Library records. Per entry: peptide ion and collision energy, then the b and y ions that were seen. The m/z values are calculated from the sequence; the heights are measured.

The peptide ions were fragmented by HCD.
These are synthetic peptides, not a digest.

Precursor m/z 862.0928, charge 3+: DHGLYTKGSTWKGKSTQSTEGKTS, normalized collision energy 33
207.098|10 = y2; 253.093|100 = b2; 310.115|40 = b3; 335.193|6 = y3; 392.214|15 = y4;
423.199|31 = b4; 586.262|14 = b5; 622.304|7 = y6; 687.310|6 = b6; 687.844|12 = b12²⁺;
780.402|5 = b14²⁺; 813.410|7 = y15²⁺; 815.405|25 = b7; 823.918|7 = b15²⁺; 885.437|8 = y17²⁺;
938.443|10 = y9; 949.484|6 = y18²⁺; 1000.008|13 = y19²⁺; 1025.475|12 = y10; 1032.511|6 = b19²⁺;
1081.540|18 = y20²⁺; 1097.032|12 = b20²⁺; 1125.543|7 = b21²⁺; 1166.593|34 = y22²⁺; 1210.591|19 = y12

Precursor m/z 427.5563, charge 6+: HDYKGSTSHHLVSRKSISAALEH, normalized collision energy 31
127.050|1 = b2²⁺; 156.077|100 = y1; 199.605|4 = y3²⁺; 235.124|4 = y4²⁺; 253.093|42 = b2;
270.642|1 = y5²⁺; 272.629|2 = b4²⁺; 285.119|20 = y2; 301.140|4 = b5²⁺; 338.486|1 = b9³⁺;
344.656|1 = b6²⁺; 384.172|7 = b10³⁺; 398.203|26 = y3; 416.156|7 = b3; 421.867|3 = b11³⁺;
433.246|1 = y12³⁺; 469.241|20 = y4; 478.264|2 = y9²⁺; 507.225|18 = b9²⁺; 516.627|1 = y14³⁺;
540.278|4 = y5; 544.251|2 = b4; 575.755|9 = b10²⁺; 607.643|1 = b16³⁺; 627.310|2 = y6;
632.297|1 = b11²⁺; 674.349|1 = b18³⁺; 876.385|2 = b8; 1013.444|1 = b9

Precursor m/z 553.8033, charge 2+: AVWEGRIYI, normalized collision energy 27
132.102|13 = y1; 171.113|22 = b2; 295.165|11 = y2; 350.182|3 = b6²⁺; 357.192|5 = b3;
468.751|38 = y7²⁺; 486.235|4 = b4; 621.372|52 = y5; 699.357|5 = b6; 750.414|61 = y6;
812.441|15 = b7; 936.494|100 = y7; 975.505|12 = b8

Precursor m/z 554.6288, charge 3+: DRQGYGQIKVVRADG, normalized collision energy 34
191.066|3 = y2; 272.135|6 = b2; 339.154|4 = b6²⁺; 372.722|22 = y7²⁺; 400.194|2 = b3;
403.183|6 = b7²⁺; 418.204|7 = y4; 429.264|6 = y8²⁺; 457.215|9 = b4; 517.273|41 = y5;
521.804|3 = y10²⁺; 573.307|10 = b10²⁺; 616.341|100 = y6; 620.279|22 = b5; 631.846|5 = y12²⁺;
677.300|24 = b6; 695.875|2 = y13²⁺; 744.436|71 = y7; 805.359|56 = b7; 857.520|17 = y8;
918.443|19 = b8; 1046.538|1 = b9

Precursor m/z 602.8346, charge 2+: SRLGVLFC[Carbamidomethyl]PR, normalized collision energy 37
175.119|100 = y1; 244.140|38 = b2; 272.172|25 = y2; 357.224|14 = b3; 432.202|15 = y3;
513.314|11 = b5; 559.319|9 = y9²⁺; 579.271|32 = y4; 626.398|38 = b6; 692.355|58 = y5;
773.467|43 = b7; 791.423|22 = y6; 848.445|95 = y7; 933.497|30 = b8; 961.529|86 = y8

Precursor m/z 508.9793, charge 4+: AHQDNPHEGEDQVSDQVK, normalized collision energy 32
147.113|17 = y1; 209.103|40 = b2; 246.181|6 = y2; 288.653|4 = y5²⁺; 337.162|6 = b3;
374.240|5 = y3; 400.675|4 = b7²⁺; 452.189|5 = b4; 465.197|7 = b8²⁺; 489.267|13 = y4;
493.707|6 = b9²⁺; 558.229|12 = b10²⁺; 566.232|8 = b5; 576.299|100 = y5; 615.742|40 = b11²⁺;
675.367|18 = y6; 679.771|32 = b12²⁺; 791.361|89 = y14²⁺; 800.343|3 = b7; 1230.477|2 = b11

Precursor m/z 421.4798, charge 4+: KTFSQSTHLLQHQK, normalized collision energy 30
147.113|91 = y1; 275.171|24 = y2; 301.843|31 = y7³⁺; 335.526|19 = y8³⁺; 377.218|22 = b3;
383.732|25 = y6²⁺; 412.230|61 = y3; 452.262|54 = y7²⁺; 459.227|24 = b8²⁺; 464.250|25 = b4;
485.256|29 = y12³⁺; 515.769|24 = b9²⁺; 540.289|24 = y4; 546.301|100 = y9²⁺; 610.331|21 = y10²⁺;
636.341|28 = b11²⁺; 653.373|59 = y5; 653.847|95 = y11²⁺; 727.381|28 = y12²⁺; 766.457|30 = y6